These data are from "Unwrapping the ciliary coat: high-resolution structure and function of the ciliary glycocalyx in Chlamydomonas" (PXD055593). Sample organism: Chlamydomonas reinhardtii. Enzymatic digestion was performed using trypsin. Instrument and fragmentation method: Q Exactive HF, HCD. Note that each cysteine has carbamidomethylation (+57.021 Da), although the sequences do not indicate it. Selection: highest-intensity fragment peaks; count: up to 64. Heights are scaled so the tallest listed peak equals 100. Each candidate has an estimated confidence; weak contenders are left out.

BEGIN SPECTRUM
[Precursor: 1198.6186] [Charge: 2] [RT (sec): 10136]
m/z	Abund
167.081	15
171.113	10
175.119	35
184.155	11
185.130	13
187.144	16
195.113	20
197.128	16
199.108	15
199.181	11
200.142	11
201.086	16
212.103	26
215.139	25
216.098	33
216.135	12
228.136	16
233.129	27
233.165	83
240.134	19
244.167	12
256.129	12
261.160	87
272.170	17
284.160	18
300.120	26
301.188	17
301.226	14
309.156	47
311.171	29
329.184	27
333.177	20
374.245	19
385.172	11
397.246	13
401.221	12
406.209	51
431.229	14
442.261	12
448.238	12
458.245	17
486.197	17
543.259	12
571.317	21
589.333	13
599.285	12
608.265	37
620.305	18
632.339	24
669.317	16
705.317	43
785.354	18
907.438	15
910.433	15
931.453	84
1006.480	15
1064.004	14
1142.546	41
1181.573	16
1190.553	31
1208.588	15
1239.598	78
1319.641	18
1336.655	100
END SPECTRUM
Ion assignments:
| m/z | ion |
|---|---|
| 216.098 | internal-TGG |
| 228.136 | internal-GGI |
| 233.165 | a2 |
| 261.160 | b2 |
| 300.120 | internal-PSD |
| 309.156 | internal-PPN |
| 329.184 | internal-LTGG |
| 333.177 | y3 |
| 374.245 | b3 |
| 406.209 | internal-PPPN |
| 486.197 | internal-PSDW |
| 589.333 | b6 |
| 599.285 | internal-PSDWL |
| 608.265 | internal-PPNPSD |
| 620.305 | y11²⁺ |
| 632.339 | y5 |
| 931.453 | y8 |
| 1142.546 | y10 |
| 1239.598 | y11 |
| 1336.655 | y12 |
Potential peptides: {"FLLTGGIGTAEPPPNPSDWLADK": "good, 90%"}
Theoretical neutral mass: 2395.2060 Da; Explained intensity: 52%; Backbone bonds with an ion: 9 of 22; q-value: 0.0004; Taxon: Chlamydomonas reinhardtii; Measured neutral mass: 2395.223 Da; Order not fixed by the main ion series: F1-L2, T4-G6, I7-E11, P14-N15, P16-D18, W19-L20, A21-K23